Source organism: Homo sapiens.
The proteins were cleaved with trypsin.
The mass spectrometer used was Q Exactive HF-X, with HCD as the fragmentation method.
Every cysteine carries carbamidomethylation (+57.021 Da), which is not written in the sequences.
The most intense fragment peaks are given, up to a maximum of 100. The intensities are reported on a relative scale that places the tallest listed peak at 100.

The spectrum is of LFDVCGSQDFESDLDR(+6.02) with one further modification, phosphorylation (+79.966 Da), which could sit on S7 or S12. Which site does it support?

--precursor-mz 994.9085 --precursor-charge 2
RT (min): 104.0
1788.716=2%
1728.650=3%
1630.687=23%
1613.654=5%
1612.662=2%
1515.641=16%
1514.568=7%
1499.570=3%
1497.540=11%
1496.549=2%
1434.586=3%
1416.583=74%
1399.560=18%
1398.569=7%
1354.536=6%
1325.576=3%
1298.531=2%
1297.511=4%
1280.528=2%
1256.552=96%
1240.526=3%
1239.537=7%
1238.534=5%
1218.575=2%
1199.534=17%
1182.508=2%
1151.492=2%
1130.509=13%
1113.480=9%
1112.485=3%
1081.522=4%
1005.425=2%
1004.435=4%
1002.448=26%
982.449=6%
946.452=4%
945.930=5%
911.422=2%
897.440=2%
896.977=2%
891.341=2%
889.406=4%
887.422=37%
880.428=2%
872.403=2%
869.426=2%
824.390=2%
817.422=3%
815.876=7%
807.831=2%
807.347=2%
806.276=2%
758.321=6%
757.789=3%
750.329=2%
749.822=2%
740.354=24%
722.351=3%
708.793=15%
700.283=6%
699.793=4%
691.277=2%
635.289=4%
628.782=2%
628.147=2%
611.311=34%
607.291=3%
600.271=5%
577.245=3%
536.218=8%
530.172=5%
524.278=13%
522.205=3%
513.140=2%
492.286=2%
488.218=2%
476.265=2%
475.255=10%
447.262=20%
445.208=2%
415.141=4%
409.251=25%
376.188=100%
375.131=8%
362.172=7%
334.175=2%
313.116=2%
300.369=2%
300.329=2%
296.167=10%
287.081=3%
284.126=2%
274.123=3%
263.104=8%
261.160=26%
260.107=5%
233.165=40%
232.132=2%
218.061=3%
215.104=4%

S7 is the site: LFDVCGS(+79.97)QDFESDLDR(+6.02). y5 at 611.311, y7 at 887.422 and y8 at 1002.448 will fit S7 but will not fit S12.

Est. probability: 99%
Labelled peaks:
| m/z | ion |
|---|---|
| 296.167 | y2 |
| 409.251 | y3 |
| 524.278 | y4 |
| 611.311 | y5 |
| 740.354 | y6 |
| 887.422 | y7 |
| 1002.448 | y8 |
| 1130.509 | y9 |
| 1297.511 | y10 |
| 1354.536 | y11 |
| 1514.568 | y12 |
| 757.789 | y12 2+ |
| 1728.650 | y14 |
| 261.160 | b2 |
| 376.188 | b3 |
| 475.255 | b4 |
| 635.289 | b5 |
| 722.351 | y6-H2O |
| 1113.480 | y9-NH3 |
| 1199.534 | y10-H3PO4 |
| 600.271 | y10-H3PO4 2+ |
| 1256.552 | y11-H3PO4 |
| 628.782 | y11-H3PO4 2+ |
| 1416.583 | y12-H3PO4 |
| 1496.549 | y12-H2O |
| 1497.540 | y12-NH3 |
| 708.793 | y12-H3PO4 2+ |
| 1515.641 | y13-H3PO4 |
| 758.321 | y13-H3PO4 2+ |
| 1630.687 | y14-H3PO4 |
| 1151.492 | b10-H3PO4 |
| 1280.528 | b11-H3PO4 |
| 233.165 | a2 |
| 447.262 | a4 |
| 607.291 | a5 |
| 945.930 | parent-H3PO4 2+ |
| 215.104 | int(DV) |
| 218.061 | int(CG) |
| 260.107 | int(VC) |
| 263.104 | int(FD) |
| 362.172 | int(FDV) |
| 375.131 | int(DVC) |
| 522.205 | int(FDVC) |